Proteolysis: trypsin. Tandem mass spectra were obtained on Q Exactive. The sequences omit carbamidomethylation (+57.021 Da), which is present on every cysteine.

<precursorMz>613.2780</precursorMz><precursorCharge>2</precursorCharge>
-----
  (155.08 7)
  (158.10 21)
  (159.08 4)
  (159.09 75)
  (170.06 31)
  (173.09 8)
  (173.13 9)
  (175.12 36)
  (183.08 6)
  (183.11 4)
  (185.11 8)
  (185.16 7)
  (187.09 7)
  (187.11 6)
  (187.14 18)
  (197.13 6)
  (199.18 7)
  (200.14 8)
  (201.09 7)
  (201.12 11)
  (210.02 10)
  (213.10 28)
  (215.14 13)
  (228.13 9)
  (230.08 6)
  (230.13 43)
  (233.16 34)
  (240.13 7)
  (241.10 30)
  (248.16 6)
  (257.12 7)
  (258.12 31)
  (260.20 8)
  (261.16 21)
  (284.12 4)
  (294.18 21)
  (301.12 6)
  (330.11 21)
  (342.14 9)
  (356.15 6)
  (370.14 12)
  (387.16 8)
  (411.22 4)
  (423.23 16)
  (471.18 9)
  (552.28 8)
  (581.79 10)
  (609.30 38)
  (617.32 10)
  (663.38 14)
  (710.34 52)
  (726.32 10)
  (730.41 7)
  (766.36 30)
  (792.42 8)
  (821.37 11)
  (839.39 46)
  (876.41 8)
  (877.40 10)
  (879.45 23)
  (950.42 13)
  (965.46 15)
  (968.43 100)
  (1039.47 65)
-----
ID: WAEETGQ[+0.9840]TFR 99%
Modified residues: deamidation on Q7 | Chemical formula: C54H76N14O19 | Precursor mass error: +0.3 ppm | Explained intensity: 50% | Bond coverage: 8 of 9 | Stretches of unproven order: T8-F9
Identified fragments:
-----
  (155.08 7) = n/a
  (158.10 21) = n/a
  (159.08 4) = internal-TG
  (159.09 75) = Imm-W
  (170.06 31) = n/a
  (173.09 8) = internal-AE-CO
  (173.13 9) = n/a
  (175.12 36) = y1
  (183.08 6) = internal-AE-H2O
  (183.11 4) = n/a
  (185.11 8) = n/a
  (185.16 7) = n/a
  (187.09 7) = n/a
  (187.11 6) = n/a
  (187.14 18) = n/a
  (197.13 6) = n/a
  (199.18 7) = n/a
  (200.14 8) = n/a
  (201.09 7) = internal-AE
  (201.12 11) = n/a
  (210.02 10) = n/a
  (213.10 28) = n/a
  (215.14 13) = n/a
  (228.13 9) = n/a
  (230.08 6) = n/a
  (230.13 43) = a2
  (233.16 34) = n/a
  (240.13 7) = n/a
  (241.10 30) = n/a
  (248.16 6) = n/a
  (257.12 7) = n/a
  (258.12 31) = b2
  (260.20 8) = n/a
  (261.16 21) = n/a
  (284.12 4) = n/a
  (294.18 21) = n/a
  (301.12 6) = n/a
  (330.11 21) = n/a
  (342.14 9) = n/a
  (356.15 6) = n/a
  (370.14 12) = n/a
  (387.16 8) = b3
  (411.22 4) = n/a
  (423.23 16) = y3
  (471.18 9) = n/a
  (552.28 8) = y4
  (581.79 10) = n/a
  (609.30 38) = y5
  (617.32 10) = n/a
  (663.38 14) = n/a
  (710.34 52) = y6
  (726.32 10) = n/a
  (730.41 7) = n/a
  (766.36 30) = n/a
  (792.42 8) = n/a
  (821.37 11) = y7-H2O
  (839.39 46) = y7
  (876.41 8) = n/a
  (877.40 10) = n/a
  (879.45 23) = n/a
  (950.42 13) = y8-H2O
  (965.46 15) = n/a
  (968.43 100) = y8
  (1039.47 65) = y9
-----